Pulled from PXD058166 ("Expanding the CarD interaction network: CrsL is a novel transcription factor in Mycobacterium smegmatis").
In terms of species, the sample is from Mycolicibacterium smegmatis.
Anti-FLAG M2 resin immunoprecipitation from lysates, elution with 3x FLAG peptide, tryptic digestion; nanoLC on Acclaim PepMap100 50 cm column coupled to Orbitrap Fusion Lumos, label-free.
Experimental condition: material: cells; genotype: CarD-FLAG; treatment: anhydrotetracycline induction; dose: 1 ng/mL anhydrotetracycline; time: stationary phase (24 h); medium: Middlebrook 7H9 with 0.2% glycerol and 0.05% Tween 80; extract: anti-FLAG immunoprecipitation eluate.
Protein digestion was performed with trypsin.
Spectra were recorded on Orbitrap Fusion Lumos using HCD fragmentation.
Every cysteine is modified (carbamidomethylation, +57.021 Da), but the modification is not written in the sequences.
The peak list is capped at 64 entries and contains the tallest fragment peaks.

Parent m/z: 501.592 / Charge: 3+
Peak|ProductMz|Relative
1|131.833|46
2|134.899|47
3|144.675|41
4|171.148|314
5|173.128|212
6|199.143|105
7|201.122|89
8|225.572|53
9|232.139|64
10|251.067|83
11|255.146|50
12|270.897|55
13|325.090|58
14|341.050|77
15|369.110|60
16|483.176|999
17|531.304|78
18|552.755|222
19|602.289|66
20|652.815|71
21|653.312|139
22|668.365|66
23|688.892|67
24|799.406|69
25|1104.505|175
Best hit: VVTVSSMMHWIGR - almost certain
Formula: C66H107N19O17S2
Calculated mass: 1501.7534 Da
Order taken from the database: S5-M7, W10-I11, G12-R13
Assigned peaks: y2 232.14; y4 531.30; y5 668.37; y6 799.41; y9 1104.51; y9 2+ 552.76; y10 2+ 602.29; y11 2+ 652.82; b2 199.14; a2 171.15